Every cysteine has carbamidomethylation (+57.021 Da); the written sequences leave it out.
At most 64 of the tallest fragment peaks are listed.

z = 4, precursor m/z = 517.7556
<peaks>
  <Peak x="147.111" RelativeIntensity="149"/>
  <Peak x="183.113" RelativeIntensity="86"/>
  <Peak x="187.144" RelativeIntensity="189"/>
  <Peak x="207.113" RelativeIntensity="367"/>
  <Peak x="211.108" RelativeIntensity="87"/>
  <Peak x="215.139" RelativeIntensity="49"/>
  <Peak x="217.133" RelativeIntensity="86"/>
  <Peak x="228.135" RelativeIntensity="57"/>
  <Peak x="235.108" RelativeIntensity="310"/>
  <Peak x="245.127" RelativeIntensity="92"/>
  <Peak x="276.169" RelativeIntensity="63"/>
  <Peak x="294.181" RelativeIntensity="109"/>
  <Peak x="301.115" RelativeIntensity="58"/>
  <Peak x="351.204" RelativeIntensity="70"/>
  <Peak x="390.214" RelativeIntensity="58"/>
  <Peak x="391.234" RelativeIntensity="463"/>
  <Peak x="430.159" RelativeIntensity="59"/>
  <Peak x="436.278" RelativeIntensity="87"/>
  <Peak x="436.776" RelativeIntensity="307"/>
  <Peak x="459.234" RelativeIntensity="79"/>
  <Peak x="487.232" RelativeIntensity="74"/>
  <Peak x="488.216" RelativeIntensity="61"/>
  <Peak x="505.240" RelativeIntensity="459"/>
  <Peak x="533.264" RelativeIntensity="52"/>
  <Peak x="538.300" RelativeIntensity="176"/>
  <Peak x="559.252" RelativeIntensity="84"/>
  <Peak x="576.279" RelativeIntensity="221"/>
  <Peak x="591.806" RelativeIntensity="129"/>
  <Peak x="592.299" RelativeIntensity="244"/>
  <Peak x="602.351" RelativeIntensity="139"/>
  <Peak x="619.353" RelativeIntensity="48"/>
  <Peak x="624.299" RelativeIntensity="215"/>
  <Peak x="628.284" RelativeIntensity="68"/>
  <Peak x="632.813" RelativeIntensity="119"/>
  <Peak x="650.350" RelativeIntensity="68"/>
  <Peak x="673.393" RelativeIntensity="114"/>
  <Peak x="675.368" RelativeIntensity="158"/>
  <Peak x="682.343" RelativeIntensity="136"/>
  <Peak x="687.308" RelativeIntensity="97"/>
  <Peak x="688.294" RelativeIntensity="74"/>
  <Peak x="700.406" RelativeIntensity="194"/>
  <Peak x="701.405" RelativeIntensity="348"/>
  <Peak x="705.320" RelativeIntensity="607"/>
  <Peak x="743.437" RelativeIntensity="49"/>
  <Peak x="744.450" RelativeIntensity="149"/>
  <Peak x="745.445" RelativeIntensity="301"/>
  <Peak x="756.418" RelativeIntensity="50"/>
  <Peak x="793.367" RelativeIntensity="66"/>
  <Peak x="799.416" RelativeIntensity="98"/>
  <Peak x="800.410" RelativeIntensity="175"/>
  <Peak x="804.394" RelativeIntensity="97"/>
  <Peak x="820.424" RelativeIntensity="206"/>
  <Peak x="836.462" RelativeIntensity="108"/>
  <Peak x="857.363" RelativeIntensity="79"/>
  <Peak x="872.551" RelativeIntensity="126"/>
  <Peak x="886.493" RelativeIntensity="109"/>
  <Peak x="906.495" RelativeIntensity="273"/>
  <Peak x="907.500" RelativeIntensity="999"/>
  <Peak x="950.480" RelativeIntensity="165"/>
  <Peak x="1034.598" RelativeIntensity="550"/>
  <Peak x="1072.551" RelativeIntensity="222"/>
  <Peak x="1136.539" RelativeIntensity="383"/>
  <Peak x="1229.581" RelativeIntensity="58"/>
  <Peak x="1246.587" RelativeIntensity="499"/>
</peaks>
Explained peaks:
147.111 y1 +K
294.181 y2 +F
391.234 y3 +P
538.300 y4 +F
675.368 y5 +H
950.480 y7 +M[Oxidation]K
533.264 y8++ +D
1136.539 y9 +A
632.813 y10++ +Q
682.343 y11++ +V
276.169 b2 +KF
390.214 b3 +N
505.240 b4 +D
576.279 b5 +A
705.320 b6 +E
804.394 b7 +V
886.493 y7-CH4SO
1072.551 y9-CH4SO
1246.587 y10-H2O
624.299 y10-NH3++
650.350 y11-CH4SO++
487.232 b4-H2O
488.216 b4-NH3
559.252 b5-NH3
687.308 b6-H2O
688.294 b6-NH3
301.115 internal NDA
430.159 internal NDAE
Best match: KFNDAEVQADM[Oxidation]KHFPFK, probability 99%
Modified residues: oxidation on M11; Calculated mass: 2066.9884 Da; Error: +2.4 ppm; Matched intensity: 44%; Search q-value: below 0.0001; Protein's organism: Sordaria macrospora

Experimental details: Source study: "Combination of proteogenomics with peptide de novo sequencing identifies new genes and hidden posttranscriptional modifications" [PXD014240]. Species: Sordaria macrospora. Recorded for this sample: strain: R19027 (wild type); genotype: wild type; genome: PRJNA391581; material: mycelium; time: 7 days; medium: BMM liquid medium; method: trypsin digestion, pH 8. The digestion used trypsin.